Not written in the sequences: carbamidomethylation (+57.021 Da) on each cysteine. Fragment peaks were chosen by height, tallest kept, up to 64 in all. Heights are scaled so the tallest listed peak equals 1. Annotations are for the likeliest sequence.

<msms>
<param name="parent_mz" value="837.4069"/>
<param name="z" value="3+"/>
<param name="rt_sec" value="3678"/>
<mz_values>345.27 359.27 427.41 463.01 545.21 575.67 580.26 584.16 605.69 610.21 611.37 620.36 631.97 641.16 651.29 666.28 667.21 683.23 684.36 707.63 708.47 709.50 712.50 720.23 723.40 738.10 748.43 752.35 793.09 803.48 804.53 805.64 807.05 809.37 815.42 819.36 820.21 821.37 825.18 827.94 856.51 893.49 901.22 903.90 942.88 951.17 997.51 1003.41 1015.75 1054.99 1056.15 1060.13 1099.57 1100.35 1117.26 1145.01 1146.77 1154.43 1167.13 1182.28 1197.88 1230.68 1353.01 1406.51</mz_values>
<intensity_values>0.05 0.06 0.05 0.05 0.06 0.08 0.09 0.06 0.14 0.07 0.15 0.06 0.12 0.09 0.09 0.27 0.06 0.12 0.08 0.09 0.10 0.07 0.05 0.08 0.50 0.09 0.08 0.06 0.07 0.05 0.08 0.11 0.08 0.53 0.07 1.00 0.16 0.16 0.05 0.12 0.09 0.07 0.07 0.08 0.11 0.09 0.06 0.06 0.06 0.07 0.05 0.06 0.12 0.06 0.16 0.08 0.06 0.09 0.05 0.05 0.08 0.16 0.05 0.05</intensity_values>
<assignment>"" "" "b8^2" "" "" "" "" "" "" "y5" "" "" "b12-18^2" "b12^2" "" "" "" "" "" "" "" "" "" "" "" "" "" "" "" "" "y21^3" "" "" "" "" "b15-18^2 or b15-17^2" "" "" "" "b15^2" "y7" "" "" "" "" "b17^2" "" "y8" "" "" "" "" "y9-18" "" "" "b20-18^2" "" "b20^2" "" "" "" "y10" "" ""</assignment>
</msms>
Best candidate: VVQHN[+0.9840]GCGTVNIINFFVQDYGK - medium; or VVQ[+0.9840]HNGCGTVNIINFFVQDYGK - very low; or VVQHNGCGTVN[+0.9840]IINFFVQDYGK - very low
Observed mass: 2509.199 Da

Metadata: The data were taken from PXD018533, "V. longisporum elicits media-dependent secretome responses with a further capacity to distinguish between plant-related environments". Species: Verticillium longisporum. The sample: strain: Vl43; material: culture supernatant (exoproteome); medium: simulated xylem medium; time: 4 days in test medium after 4 days pre-culture. The digest was prepared with trypsin. Spectra from LTQ Orbitrap Velos, fragmentation method CID. The fragment scans are low resolution (about ±0.5 m/z).